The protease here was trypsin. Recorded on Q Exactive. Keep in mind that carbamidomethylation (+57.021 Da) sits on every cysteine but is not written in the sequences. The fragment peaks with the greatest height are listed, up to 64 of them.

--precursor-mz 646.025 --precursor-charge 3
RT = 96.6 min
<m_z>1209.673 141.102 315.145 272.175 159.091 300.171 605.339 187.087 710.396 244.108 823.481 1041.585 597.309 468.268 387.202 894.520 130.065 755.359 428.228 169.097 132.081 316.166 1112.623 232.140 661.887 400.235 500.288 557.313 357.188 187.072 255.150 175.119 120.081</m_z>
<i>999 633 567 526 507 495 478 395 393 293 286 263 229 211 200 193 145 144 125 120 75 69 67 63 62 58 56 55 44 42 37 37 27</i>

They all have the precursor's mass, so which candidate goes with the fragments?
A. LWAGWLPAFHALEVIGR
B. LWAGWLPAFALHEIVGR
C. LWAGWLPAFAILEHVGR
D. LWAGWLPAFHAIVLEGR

It's C: LWAGWLPAFAILEHVGR.

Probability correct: 0.99
Identified fragments:
- Imm-F, 120.081
- internal PA-CO, 141.102
- Imm-W, 159.091
- internal PA, 169.097
- y1, 175.119
- y2, 232.140
- internal GW, 244.108
- a2, 272.175
- b2, 300.171
- internal WAG, 315.145
- internal PAF, 316.166
- internal GWL, 357.188
- internal PAFA, 387.202
- a4, 400.235
- b4, 428.228
- y4, 468.268
- internal PAFAI, 500.288
- y5, 597.309
- y11++, 605.339
- y12++, 661.887
- y6, 710.396
- y7, 823.481
- y8, 894.520
- y9, 1041.585
- y10, 1112.623
- y11, 1209.673